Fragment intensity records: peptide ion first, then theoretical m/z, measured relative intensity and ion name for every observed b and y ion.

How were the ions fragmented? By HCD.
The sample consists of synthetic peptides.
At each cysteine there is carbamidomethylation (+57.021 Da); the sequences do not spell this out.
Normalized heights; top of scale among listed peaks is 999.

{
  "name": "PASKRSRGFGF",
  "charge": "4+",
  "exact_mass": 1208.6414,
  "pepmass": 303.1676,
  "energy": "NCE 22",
  "mz_values": [166.086, 169.097, 223.108, 256.129, 261.824, 280.831, 318.847, 329.854, 348.861, 371.537, 392.233, 420.744, 494.278],
  "intensity_values": [40, 10, 4, 1, 1, 12, 5, 34, 999, 3, 1, 3, 6],
  "annotation": ["y1", "b2", "y2", "b3", "b7^3", "b8^3", "y8^3", "b9^3", "b10^3", "y10^3", "b7^2", "b8^2", "b9^2"]
}

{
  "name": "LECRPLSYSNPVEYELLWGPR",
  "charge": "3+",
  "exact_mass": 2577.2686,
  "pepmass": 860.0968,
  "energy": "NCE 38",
  "mz_values": [175.119, 243.134, 272.172, 280.136, 329.193, 403.165, 428.721, 510.253, 515.273, 553.769, 559.266, 610.790, 628.357, 656.318, 659.316, 741.441, 769.403, 856.435, 870.483, 1019.498, 1033.547, 1106.530, 1162.589, 1220.573, 1261.658, 1358.710, 1416.694, 1545.737],
  "intensity_values": [240, 245, 222, 27, 793, 50, 61, 91, 715, 46, 233, 71, 444, 50, 105, 596, 121, 213, 378, 124, 687, 190, 999, 809, 205, 245, 38, 58],
  "annotation": ["y1", "b2", "y2", "b4^2", "y3", "b3", "b7^2", "b8^2", "y4", "b9^2", "b4", "b10^2", "y5", "b5", "b11^2", "y6", "b6", "b7", "y7", "b8", "y8", "b9", "y9", "b10", "y10", "y11", "b12", "b13"]
}

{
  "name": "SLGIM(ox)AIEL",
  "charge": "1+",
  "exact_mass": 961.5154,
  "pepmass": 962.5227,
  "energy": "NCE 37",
  "mz_values": [201.123, 258.145, 371.229, 518.264, 589.301],
  "intensity_values": [416, 999, 244, 115, 111],
  "annotation": ["b2", "b3", "b4", "b5", "b6"]
}

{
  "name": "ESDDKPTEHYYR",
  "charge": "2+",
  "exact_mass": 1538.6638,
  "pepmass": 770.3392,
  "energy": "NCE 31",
  "mz_values": [175.119, 217.082, 332.109, 338.182, 447.136, 483.227, 501.246, 547.275, 575.231, 601.752, 604.788, 638.305, 662.302, 672.284, 705.818, 767.347, 773.331, 868.395, 902.374, 965.448, 1039.433, 1093.542, 1202.496, 1208.569, 1323.596, 1365.559],
  "intensity_values": [57, 10, 14, 45, 47, 74, 64, 195, 17, 4, 102, 134, 47, 12, 54, 36, 7, 65, 14, 999, 19, 49, 7, 20, 13, 11],
  "annotation": ["y1", "b2", "b3", "y2", "b4", "y7^2", "y3", "y8^2", "b5", "b10^2", "y9^2", "y4", "y10^2", "b6", "y11^2", "y5", "b7", "y6", "b8", "y7", "b9", "y8", "b10", "y9", "y10", "b11"]
}

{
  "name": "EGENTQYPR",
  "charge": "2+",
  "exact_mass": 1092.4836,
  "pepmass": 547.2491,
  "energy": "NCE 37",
  "mz_values": [175.119, 187.071, 272.172, 282.150, 316.114, 332.674, 430.157, 435.235, 531.205, 563.294, 664.341, 778.384, 907.427, 964.448],
  "intensity_values": [289, 152, 999, 5, 27, 7, 5, 609, 8, 350, 334, 274, 54, 62],
  "annotation": ["y1", "b2", "y2", "y4^2", "b3", "y5^2", "b4", "y3", "b5", "y4", "y5", "y6", "y7", "y8"]
}

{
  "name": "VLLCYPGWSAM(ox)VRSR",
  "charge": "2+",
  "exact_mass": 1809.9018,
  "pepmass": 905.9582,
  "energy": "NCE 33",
  "mz_values": [175.119, 213.160, 262.151, 326.244, 486.274, 517.320, 581.793, 649.338, 663.325, 743.340, 799.882, 822.425, 989.491, 1162.579, 1485.673],
  "intensity_values": [481, 999, 168, 362, 345, 116, 409, 238, 183, 88, 156, 84, 110, 400, 135],
  "annotation": ["y1", "b2", "y2", "b3", "b4", "y4", "y10^2", "b5", "y11^2", "y12^2", "y13^2", "y7", "b8", "y10", "y12"]
}